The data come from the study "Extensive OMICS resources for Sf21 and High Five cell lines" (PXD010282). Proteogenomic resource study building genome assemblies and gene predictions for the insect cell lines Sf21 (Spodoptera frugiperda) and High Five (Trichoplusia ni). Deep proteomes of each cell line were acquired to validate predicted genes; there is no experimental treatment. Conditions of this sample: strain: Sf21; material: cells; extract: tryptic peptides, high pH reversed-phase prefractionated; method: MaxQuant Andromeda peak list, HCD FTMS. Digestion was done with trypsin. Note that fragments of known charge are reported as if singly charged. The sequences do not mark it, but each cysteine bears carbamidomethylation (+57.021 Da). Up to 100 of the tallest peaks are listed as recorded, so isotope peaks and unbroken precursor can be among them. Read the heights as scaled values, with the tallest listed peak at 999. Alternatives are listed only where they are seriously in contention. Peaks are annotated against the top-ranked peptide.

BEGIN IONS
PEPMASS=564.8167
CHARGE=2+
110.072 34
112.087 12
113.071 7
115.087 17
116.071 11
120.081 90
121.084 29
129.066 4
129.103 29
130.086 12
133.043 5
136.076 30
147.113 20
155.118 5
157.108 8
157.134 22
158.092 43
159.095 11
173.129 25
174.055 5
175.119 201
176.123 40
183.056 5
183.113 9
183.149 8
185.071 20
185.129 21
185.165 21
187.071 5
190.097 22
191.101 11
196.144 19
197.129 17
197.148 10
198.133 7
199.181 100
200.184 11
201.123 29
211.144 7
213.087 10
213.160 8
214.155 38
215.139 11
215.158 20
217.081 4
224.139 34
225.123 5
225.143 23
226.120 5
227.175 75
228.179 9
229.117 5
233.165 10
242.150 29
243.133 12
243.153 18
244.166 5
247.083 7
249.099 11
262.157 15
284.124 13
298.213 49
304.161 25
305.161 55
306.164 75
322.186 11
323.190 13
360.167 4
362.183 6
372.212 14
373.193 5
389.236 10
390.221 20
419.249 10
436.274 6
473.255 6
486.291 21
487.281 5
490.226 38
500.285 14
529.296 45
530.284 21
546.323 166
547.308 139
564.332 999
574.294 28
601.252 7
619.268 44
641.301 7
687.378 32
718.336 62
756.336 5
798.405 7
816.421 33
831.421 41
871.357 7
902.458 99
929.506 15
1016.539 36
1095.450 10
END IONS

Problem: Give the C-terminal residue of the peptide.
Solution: Arginine, written R.

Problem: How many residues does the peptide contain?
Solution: Residues: 10.

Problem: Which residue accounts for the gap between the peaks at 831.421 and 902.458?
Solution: The match is alanine (A): gap 71.037, residue mass 71.037.

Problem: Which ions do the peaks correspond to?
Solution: y1 +R 175.119 | y2 +E 304.161 | y4 +GE 490.226 | y5 +E 619.268 | y6 +V 718.336 | y7 +L 831.421 | y8 +A 902.458 | b2 +LL 227.175 | b3 +A 298.213 | y1-18 157.108 | y1-17 158.092 | y5-18 601.252 | a2 199.181 | imm. R-17 112.087 | y1-17 13C 159.095 | y1 13C 176.123 | a2 13C 200.184 | b2 13C 228.179

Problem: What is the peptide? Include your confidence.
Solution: LLALVEGEER [0.99]

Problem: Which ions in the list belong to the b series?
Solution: b2 and b3.

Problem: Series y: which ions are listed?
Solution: y1, y2, y4, y5, y6, y7 and y8.

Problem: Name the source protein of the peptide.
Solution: Proteasome subunit alpha type-1 (SFRICE_031615, A0A2H1WGV2, Spodoptera frugiperda), residues 262 to 271; it is shared, with other genes numbering 3.